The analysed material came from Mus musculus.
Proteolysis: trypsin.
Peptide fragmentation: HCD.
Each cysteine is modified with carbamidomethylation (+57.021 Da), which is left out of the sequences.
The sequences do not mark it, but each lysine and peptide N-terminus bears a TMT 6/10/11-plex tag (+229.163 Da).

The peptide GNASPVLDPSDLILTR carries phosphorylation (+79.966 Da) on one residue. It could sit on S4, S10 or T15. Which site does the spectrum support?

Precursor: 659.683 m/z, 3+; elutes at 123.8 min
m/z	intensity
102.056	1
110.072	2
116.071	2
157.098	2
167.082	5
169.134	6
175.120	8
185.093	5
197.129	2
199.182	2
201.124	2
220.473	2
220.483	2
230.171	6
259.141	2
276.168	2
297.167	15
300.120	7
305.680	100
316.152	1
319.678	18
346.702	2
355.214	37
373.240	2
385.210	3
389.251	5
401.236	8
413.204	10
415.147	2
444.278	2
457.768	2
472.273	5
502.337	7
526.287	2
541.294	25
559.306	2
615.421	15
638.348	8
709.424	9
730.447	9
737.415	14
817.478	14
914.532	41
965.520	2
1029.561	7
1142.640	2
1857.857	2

With the modification on S4 there is a fit to y7 at 817.478, y8 at 914.532 and y9 at 1029.561; with it on S10 there is not. The signal assigned to y5 at 615.421, y7 at 817.478 and y8 at 914.532 is compatible with S4 and not with T15. So it is S4: GNAS(ph)PVLDPSDLILTR.

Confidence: 0.99
Peak assignments:
157.098,PS-CO internal
167.082,PS-H2O internal
169.134,PV-CO internal
175.120,y1
185.093,PS internal
197.129,PV internal
230.171,tag ion
259.141,y2-NH3
276.168,y2
300.120,DPS internal
316.152,SDL internal
373.240,a2
389.251,y3
401.236,b2
413.204,LDPS internal
415.147,DPSD internal
444.278,a3
457.768,y8^2+
472.273,b3
502.337,y4
526.287,PSDLI internal
541.294,b4-H3PO4
615.421,y5
638.348,b5-H3PO4
730.447,y6
737.415,b6-H3PO4
817.478,y7
914.532,y8
965.520,b8-H3PO4
1029.561,y9
1142.640,y10